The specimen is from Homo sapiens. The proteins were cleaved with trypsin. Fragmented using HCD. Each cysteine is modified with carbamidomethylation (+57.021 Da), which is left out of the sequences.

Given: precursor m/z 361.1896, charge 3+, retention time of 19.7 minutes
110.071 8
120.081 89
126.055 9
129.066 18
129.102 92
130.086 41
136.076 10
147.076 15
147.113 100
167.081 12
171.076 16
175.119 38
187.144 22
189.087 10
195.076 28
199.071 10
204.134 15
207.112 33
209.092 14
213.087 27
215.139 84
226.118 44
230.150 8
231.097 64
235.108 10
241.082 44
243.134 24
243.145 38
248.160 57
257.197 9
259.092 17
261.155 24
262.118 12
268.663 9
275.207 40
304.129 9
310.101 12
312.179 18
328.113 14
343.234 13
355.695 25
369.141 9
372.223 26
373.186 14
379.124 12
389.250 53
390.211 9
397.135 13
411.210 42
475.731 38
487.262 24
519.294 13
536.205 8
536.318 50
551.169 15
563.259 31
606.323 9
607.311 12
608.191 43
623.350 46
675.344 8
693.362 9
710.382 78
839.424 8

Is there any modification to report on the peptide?
No, none.

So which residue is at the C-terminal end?
The residue is lysine (K).

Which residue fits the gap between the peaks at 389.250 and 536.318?
A residue mass of 147.068, that of phenylalanine (F), matches the observed gap of 147.068.

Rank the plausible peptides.
LEESSFNKK - 0.99

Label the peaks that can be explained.
immonium F	120.081
y1-H2O	129.102
y1-NH3	130.086
y1	147.113
int(SF-CO)	207.112
a2	215.139
int(EE-CO)	231.097
int(SF)	235.108
int(EE-H2O)	241.082
b2	243.134
int(NK)	243.145
y2-H2O	257.197
int(EE)	259.092
int(FN)	262.118
y4(2+)	268.663
y2	275.207
y5(2+)	312.179
y6(2+)	355.695
y3-NH3	372.223
y3	389.250
int(FNK)	390.211
y7-H2O(2+)	411.210
y8-H2O(2+)	475.731
y4-NH3	519.294
y4	536.318
y5-NH3	606.323
y5	623.350
y6-NH3	693.362
y6	710.382
y7	839.424

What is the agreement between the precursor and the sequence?
Theoretical m/z 361.1890; mass error +1.7 ppm.